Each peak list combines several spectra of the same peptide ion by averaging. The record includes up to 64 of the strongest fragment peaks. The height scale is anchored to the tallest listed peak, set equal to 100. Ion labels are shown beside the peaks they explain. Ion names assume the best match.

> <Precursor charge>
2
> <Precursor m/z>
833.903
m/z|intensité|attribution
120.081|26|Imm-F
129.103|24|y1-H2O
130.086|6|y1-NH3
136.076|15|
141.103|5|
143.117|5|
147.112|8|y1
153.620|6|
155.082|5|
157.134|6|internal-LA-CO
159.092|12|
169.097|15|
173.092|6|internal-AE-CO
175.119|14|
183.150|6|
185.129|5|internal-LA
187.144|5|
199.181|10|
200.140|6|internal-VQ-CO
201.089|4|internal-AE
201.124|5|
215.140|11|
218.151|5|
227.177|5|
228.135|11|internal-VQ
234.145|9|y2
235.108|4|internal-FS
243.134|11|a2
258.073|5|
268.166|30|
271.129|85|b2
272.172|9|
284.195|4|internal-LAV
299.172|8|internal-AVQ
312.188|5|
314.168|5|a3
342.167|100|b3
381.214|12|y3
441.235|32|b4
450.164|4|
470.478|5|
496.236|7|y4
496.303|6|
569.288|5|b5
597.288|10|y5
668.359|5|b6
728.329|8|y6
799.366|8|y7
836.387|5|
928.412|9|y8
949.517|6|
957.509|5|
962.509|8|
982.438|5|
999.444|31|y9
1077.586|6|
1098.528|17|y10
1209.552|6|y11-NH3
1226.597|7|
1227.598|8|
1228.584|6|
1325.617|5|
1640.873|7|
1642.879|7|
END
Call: [+27.9949]-ELAVQVAEAMTDFSK
ID confidence: 99%
PTMs: formylation on the N-terminus | Calculated mass: 1665.7920 Da | Residues the ladder does not order: E1-L2

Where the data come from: The sample analysed here came from Escherichia coli. The technique used to fragment the peptides was HCD.